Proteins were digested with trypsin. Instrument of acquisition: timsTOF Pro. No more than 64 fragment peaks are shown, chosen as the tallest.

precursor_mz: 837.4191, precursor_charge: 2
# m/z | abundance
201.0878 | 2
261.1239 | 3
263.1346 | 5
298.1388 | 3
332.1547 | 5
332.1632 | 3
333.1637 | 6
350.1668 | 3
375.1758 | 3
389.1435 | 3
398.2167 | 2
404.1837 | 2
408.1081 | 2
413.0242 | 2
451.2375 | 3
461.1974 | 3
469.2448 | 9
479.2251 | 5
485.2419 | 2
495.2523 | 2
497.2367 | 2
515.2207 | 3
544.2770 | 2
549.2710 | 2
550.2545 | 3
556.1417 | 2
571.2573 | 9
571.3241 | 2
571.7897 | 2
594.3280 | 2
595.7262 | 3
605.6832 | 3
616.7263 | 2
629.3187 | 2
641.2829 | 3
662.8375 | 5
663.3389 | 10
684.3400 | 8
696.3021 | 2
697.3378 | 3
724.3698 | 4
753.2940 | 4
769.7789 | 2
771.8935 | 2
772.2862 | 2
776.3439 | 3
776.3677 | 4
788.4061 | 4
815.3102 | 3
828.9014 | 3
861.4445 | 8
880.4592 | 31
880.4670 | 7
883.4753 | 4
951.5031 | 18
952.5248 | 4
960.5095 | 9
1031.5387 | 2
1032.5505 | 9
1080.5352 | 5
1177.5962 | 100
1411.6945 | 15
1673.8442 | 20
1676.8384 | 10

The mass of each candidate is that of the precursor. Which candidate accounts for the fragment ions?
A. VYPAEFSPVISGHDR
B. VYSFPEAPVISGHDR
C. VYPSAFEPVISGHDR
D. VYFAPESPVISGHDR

Choose B, VYSFPEAPVISGHDR.

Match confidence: 99%
Assignments: 201.0878 (int(EA)), 263.1346 (b2), 298.1388 (int(PEA)), 332.1632 (b3-H2O), 350.1668 (b3), 469.2448 (a4), 479.2251 (b4-H2O), 497.2367 (b4), 571.2573 (y5), 662.8375 (y12²⁺), 684.3400 (y6), 697.3378 (y13-H2O²⁺), 776.3677 (b7-H2O), 828.9014 (precursor-NH3²⁺), 880.4670 (y8), 951.5031 (y9), 1080.5352 (y10), 1177.5962 (y11), 1411.6945 (y13)